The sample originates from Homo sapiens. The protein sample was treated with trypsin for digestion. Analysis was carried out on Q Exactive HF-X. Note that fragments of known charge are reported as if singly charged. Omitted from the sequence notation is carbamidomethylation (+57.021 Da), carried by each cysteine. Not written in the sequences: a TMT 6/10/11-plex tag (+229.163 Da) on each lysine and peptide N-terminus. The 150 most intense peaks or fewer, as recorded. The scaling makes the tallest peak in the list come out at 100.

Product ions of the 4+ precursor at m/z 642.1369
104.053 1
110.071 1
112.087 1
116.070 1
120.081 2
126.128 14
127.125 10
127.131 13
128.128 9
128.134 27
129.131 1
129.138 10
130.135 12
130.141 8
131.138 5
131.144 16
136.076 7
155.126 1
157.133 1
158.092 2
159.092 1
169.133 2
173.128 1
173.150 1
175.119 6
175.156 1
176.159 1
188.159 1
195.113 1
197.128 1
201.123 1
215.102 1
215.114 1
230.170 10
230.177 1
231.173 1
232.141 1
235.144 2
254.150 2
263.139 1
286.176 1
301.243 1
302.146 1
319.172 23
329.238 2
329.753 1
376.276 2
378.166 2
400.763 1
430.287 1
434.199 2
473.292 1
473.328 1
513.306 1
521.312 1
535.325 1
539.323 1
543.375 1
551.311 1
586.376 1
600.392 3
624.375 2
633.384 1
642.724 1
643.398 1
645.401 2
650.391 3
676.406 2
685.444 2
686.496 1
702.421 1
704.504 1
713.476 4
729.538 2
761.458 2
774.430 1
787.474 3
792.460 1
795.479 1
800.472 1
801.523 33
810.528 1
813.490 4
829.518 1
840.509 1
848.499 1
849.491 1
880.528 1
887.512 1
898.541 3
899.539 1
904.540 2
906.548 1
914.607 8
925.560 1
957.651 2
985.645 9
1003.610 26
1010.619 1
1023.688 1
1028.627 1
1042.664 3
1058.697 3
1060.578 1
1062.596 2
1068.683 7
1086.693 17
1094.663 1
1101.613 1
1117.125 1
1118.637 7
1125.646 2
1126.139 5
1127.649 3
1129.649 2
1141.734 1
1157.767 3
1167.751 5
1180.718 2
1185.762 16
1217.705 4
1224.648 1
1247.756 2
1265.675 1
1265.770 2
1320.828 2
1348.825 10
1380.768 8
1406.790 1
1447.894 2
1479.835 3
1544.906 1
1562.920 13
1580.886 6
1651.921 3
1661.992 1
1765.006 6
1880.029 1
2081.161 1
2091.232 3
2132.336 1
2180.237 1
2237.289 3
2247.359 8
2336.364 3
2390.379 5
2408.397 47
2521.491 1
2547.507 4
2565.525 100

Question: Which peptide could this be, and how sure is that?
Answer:
#1 VKDLATVYVDVLKDSGR | near certain, 99%

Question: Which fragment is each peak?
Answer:
112.087	imm(R-NH3)
126.128	reporter ion
127.125	reporter ion
127.131	reporter ion
128.128	reporter ion
128.134	reporter ion
129.131	reporter ion
129.138	reporter ion
130.135	reporter ion
130.141	reporter ion
131.138	reporter ion
131.144	reporter ion
136.076	imm(Y)
158.092	y1-NH3
173.128	int TV-CO
175.119	y1
201.123	int TV
215.102	int VD
215.114	y2-NH3
230.170	cleaved tag
231.173	cleaved tag isotope
232.141	y2
235.144	int VY-CO
263.139	int VY
286.176	int LAT
301.243	a1
302.146	y3-NH3
319.172	y3
329.238	b1
378.166	int YVD
434.199	y4
473.292	int KD
551.311	y13³⁺
586.376	int KDL
685.444	int DVLK
686.496	b2
774.430	y5-NH3
801.523	b3
887.512	y6-NH3
904.540	y6
914.607	b4
957.651	a5
985.645	b5
1003.610	y7
1058.697	a6
1068.683	b6-H2O
1086.693	b6
1101.613	y8-NH3
1118.637	y8
1157.767	a7
1167.751	b7-H2O
1185.762	b7
1217.705	y9
1320.828	a8
1348.825	b8
1380.768	y10
1447.894	b9
1479.835	y11
1544.906	b10-H2O
1562.920	b10
1580.886	y12
1651.921	y13
1661.992	b11
1765.006	y14
1880.029	y15
2132.336	b13
2237.289	y16
2247.359	b14
2565.525	prec

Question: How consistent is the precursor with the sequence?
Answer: Referenced to the computed m/z of 642.1359, the error is +1.5 ppm.